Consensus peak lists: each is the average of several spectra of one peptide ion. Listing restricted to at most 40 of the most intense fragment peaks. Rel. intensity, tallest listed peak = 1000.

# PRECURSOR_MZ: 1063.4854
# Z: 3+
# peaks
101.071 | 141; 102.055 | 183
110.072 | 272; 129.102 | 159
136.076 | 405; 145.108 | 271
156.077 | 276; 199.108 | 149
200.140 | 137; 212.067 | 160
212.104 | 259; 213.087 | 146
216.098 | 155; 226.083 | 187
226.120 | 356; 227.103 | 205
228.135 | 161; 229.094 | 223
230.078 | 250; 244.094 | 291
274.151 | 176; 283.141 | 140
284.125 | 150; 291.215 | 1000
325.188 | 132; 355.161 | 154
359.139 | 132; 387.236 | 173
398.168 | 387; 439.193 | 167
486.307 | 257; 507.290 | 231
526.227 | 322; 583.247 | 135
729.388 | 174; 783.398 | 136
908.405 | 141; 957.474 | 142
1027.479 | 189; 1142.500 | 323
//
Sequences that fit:
* (+144.10)-EIVNENNSTM(+15.99)IGNNENIDDEFETDK(+144.10) (confidence 0.90)
Monoisotopic mass: 3187.4343 Da; Cleavages seen: 10 of 24; Residues whose order the peaks leave open: N4-E5, S8-I17, D19-E20, F21-E22, T23-D24
Ion assignments:
291.215 → y1
1142.500 → y8
145.108 → cleaved tag
486.307 → b3
507.290 → y3
1027.479 → y7
102.055 → immonium E
274.151 → b1
729.388 → b5
387.236 → b2
957.474 → b7
783.398 → y5

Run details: This one is from Plasmodium falciparum. MS2 fragmentation method: HCD.